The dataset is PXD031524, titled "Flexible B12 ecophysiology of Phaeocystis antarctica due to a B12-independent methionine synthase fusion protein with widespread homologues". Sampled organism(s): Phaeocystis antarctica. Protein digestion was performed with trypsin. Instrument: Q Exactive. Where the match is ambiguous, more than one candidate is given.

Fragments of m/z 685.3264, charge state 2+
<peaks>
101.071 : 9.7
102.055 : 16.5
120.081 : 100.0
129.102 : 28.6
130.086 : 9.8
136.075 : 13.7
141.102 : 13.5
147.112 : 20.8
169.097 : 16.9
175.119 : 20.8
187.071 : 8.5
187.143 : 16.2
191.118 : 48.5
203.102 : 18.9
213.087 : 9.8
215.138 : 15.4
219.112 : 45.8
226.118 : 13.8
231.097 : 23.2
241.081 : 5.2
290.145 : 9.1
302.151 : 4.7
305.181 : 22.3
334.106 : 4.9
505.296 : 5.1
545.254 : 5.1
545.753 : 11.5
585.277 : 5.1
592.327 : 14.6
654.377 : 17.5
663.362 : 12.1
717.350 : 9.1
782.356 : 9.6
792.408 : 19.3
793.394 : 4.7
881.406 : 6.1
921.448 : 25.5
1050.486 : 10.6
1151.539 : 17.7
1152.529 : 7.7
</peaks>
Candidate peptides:
#1 FATEEEASSISAK | near certain, 99%
Formula: C58H92N14O24
Share of listed intensity explained: 67%
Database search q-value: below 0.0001
Precursor neutral mass: 1368.638 Da
Residues the ladder does not order: F1-A2, S9-I10, S11-A12
Fragment assignments:
- immonium F, 120.081
- a2, 191.118
- b2, 219.112
- y1-H2O, 129.102
- y9, 921.448
- int TE, 231.097
- y3, 305.181
- y1, 147.112
- y8, 792.408
- int TE-CO, 203.102
- y11, 1151.539
- immonium E, 102.055
- y6, 592.327
- y7, 663.362
- y10, 1050.486
- y1-NH3, 130.086
- int TE-H2O, 213.087
- y5, 505.296
- b3-H2O, 302.151